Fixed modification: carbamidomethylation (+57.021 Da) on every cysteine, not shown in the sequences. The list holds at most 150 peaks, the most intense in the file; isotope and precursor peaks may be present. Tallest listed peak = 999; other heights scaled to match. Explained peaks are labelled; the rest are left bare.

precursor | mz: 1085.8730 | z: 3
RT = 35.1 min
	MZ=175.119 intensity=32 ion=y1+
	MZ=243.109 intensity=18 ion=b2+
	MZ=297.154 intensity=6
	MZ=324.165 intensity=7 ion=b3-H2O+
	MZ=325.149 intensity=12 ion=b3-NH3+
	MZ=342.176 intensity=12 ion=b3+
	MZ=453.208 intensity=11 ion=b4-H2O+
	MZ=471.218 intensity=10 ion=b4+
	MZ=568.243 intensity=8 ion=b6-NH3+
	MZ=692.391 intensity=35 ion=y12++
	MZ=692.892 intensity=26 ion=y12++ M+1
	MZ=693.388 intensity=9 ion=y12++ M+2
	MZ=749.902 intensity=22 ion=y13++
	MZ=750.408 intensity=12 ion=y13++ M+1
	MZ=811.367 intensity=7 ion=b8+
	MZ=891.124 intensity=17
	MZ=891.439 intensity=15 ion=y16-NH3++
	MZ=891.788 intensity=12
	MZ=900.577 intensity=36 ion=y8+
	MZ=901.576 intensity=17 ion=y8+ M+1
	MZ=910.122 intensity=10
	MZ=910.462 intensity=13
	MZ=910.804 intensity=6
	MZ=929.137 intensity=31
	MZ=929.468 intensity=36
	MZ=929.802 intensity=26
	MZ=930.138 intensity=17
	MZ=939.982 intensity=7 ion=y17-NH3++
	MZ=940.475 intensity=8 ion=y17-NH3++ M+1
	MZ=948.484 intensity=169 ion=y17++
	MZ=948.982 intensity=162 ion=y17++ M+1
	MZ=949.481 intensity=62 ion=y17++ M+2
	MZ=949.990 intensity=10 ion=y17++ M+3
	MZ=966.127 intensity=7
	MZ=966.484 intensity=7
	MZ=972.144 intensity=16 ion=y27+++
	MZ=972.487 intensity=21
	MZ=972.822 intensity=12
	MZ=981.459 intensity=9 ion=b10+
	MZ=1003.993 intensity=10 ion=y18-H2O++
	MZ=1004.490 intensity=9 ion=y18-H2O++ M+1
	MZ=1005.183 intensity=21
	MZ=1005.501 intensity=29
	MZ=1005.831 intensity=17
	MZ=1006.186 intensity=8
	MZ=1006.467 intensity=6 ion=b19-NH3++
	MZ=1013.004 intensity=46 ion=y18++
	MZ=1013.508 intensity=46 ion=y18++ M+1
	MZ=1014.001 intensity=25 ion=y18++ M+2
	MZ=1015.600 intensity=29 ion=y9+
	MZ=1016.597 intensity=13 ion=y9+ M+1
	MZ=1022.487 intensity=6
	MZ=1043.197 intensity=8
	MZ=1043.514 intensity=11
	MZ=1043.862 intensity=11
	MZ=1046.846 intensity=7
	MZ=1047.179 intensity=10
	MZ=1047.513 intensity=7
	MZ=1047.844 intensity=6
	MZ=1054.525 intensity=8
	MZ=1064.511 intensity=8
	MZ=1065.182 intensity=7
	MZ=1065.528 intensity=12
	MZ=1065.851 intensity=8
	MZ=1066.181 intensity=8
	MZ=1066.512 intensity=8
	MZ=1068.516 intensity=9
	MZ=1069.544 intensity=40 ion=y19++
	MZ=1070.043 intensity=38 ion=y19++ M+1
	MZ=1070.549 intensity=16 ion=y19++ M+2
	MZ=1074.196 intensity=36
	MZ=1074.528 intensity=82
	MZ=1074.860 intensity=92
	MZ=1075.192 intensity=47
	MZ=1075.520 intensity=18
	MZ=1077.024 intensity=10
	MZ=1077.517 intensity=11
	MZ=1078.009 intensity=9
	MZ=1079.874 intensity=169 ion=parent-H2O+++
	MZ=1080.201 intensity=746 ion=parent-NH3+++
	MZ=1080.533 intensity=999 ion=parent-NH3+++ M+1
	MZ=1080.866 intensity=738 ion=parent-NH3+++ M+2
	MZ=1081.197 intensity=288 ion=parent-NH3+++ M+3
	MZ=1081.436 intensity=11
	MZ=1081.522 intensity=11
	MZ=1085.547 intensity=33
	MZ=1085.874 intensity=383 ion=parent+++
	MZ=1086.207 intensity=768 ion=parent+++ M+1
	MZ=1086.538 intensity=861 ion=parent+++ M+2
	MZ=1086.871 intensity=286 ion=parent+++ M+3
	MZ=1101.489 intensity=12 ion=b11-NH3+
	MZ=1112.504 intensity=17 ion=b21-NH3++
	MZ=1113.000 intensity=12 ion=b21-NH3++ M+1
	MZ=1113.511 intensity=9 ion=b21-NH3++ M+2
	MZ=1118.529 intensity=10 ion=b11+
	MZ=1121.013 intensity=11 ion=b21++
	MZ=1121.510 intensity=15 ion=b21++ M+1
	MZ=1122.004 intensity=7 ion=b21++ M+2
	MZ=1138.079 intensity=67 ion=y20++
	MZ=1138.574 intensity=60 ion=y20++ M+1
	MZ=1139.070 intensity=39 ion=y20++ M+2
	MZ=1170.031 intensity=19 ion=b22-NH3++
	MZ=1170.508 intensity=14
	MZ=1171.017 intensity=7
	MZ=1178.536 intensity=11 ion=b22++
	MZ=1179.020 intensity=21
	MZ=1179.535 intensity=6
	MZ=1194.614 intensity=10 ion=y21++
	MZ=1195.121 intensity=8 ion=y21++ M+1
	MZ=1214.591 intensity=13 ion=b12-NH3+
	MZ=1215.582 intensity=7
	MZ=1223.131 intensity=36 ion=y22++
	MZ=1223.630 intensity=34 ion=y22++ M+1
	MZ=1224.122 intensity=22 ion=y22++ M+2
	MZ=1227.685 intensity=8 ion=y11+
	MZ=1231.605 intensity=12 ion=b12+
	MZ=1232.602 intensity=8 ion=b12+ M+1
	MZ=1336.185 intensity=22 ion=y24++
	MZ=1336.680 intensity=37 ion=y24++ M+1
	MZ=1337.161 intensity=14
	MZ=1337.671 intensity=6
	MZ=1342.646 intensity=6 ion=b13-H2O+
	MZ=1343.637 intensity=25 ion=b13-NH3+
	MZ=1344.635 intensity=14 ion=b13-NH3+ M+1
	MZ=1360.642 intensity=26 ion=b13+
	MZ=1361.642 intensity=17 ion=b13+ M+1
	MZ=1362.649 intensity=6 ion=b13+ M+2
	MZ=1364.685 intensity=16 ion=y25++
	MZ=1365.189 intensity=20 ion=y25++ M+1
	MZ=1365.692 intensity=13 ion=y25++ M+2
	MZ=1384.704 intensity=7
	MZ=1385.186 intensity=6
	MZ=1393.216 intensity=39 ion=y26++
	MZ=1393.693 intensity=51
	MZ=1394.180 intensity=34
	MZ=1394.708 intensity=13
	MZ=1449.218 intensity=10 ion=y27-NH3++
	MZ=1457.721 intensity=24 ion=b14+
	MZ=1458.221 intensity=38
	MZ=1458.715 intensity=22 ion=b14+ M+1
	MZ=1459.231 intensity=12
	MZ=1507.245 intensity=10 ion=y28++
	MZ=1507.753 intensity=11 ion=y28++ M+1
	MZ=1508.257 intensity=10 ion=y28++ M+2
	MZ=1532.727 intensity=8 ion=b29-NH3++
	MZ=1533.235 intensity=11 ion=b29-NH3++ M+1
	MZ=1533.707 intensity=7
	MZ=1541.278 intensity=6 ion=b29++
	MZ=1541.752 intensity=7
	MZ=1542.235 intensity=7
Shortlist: {"QNVEGGPEGLHLEPGNEDRPDDALQTALKR": "99%"}
Modified residues: none; Mass error: +1.7 ppm; Order taken from the database: Q1-N2, P7-E8, G15-E17, P20-D21, A23-K29

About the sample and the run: Experimental condition: run type: standard. The fragmentation method was HCD. Sample: chemically synthesised peptides.